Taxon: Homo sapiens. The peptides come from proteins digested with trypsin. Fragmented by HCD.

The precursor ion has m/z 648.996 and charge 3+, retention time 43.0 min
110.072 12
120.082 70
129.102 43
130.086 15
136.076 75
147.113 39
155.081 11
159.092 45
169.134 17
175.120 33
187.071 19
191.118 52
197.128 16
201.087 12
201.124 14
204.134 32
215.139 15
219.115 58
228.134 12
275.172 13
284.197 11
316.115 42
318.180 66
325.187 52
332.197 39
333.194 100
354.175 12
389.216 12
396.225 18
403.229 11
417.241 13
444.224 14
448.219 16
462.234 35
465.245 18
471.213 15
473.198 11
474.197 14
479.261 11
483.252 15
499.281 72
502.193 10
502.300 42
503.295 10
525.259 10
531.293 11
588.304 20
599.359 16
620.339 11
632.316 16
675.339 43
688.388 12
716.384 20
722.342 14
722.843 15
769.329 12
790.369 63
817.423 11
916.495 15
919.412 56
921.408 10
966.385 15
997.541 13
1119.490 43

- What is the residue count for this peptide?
  19 residues.

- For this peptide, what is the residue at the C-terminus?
  The residue is lysine (K).

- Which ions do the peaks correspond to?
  [(147.113, "y1 +K"), (204.134, "y2 +G"), (318.180, "y3 +N"), (417.241, "y4 +V"), (531.293, "y5 +N"), (588.304, "y6 +G"), (675.339, "y7 +S"), (790.369, "y8 +D"), (919.412, "y9 +E"), (1119.490, "y11 +AE"), (722.342, "y14++ +PVQ"), (219.115, "b2 +FA"), (332.197, "b3 +L"), (502.300, "b5 +VA"), (599.359, "b6 +P"), (129.102, "y1-H2O"), (130.086, "y1-NH3"), (191.118, "a2"), (169.134, "int. PV-CO"), (197.128, "int. PV"), (201.087, "int. AE"), (228.134, "int. VQ"), (284.197, "int. ALV"), (325.187, "int. PVQ"), (396.225, "int. APVQ"), (120.082, "immonium F"), (722.843, "y14++ iso1")]

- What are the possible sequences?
    FALVAPVQAEEDSGNVNGK, probability 99%